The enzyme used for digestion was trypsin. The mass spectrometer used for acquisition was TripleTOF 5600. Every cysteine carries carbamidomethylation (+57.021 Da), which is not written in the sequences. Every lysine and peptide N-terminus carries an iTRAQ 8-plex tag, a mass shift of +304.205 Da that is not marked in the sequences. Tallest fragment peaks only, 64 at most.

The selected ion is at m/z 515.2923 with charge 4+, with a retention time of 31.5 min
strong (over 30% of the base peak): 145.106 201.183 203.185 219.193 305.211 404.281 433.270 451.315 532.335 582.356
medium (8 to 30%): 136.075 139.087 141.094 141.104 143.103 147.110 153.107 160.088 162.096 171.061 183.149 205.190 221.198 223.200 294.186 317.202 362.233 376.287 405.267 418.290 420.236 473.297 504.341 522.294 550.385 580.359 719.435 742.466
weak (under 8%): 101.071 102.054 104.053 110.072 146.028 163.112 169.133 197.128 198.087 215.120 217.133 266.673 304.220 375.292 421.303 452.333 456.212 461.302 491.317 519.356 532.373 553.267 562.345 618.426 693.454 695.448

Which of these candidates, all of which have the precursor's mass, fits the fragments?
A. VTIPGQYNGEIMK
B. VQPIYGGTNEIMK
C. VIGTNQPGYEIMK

Option B, VQPIYGGTNEIMK. How many b and y ions match? 4 for A, 6 for B and 4 for C.

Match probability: 99%
Peak annotations: 101.071 = Imm-Q, 102.054 = Imm-E, 104.053 = Imm-M, 136.075 = Imm-Y, 305.211 = whole tag, 376.287 = a_1, 404.281 = b_1, 451.315 = y_1, 504.341 = a_2, 532.335 = b_2, 582.356 = y_2, 695.448 = y_3, 742.466 = b_4